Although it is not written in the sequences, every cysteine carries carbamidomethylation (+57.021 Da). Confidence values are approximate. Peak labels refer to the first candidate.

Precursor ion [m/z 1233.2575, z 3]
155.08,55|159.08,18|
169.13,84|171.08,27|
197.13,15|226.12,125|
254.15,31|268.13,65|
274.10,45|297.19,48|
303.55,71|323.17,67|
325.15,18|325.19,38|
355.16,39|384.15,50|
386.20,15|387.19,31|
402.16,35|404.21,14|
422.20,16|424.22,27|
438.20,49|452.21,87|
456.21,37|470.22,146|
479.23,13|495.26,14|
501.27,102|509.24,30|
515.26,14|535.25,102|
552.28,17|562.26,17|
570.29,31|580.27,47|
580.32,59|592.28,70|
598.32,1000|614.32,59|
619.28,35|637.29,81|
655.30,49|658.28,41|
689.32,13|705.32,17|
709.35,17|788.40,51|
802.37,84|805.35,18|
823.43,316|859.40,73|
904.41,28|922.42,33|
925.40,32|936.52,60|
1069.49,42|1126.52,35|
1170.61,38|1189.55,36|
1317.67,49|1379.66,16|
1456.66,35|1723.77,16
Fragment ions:
internal GP	155.08
b2+	159.08
internal PV-CO	169.13
internal P[Oxidation]G	171.08
internal PV	197.13
internal PQ	226.12
internal GPV	254.15
internal GPP[Oxidation]	268.13
b3+	274.10
internal PQP	323.17
internal GPP[Oxidation]G	325.15
internal AGPV	325.19
internal PQE	355.16
b5-H2O+	384.15
y3-H2O+	386.20
y3-NH3+	387.19
b5+	402.16
y3+	404.21
internal PGP[Oxidation]PG	422.20
internal P[Oxidation]GP[Oxidation]PG	438.20
internal PPQE	452.21
internal FSFL	495.26
y4+	501.27
internal PP[Oxidation]GP[Oxidation]PG	535.25
b7-H2O+	580.27
y5+	598.32
b8-H2O+	637.29
b8+	655.30
y6-NH3+	709.35
y7+	823.43
b11-H2O+	904.41
b11+	922.42
y8+	936.52
y10+	1170.61
b14+	1189.55
y27-H2O++	1379.66
b17+	1456.66
Likeliest peptide: TGDAGPVGPP[Oxidation]GP[Oxidation]PGP[Oxidation]PGP[Oxidation]PGPPSGGFDFSFLPQPPQEK [10%]; alternatively TGDAGPVGP[Oxidation]PGPP[Oxidation]GP[Oxidation]PGP[Oxidation]PGPPSGGFDFSFLPQPPQEK [10%]; alternatively TGDAGPVGP[Oxidation]PGP[Oxidation]PGPP[Oxidation]GP[Oxidation]PGPPSGGFDFSFLPQPPQEK [10%]; alternatively TGDAGPVGP[Oxidation]PGP[Oxidation]PGP[Oxidation]PGPP[Oxidation]GPPSGGFDFSFLPQPPQEK [10%]
The fragments leave the site open.

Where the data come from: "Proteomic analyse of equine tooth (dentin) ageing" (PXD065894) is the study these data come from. Organism: Equus caballus. Recorded for this sample: material: dentin. The protease used was trypsin. The spectra were recorded on Q Exactive HF.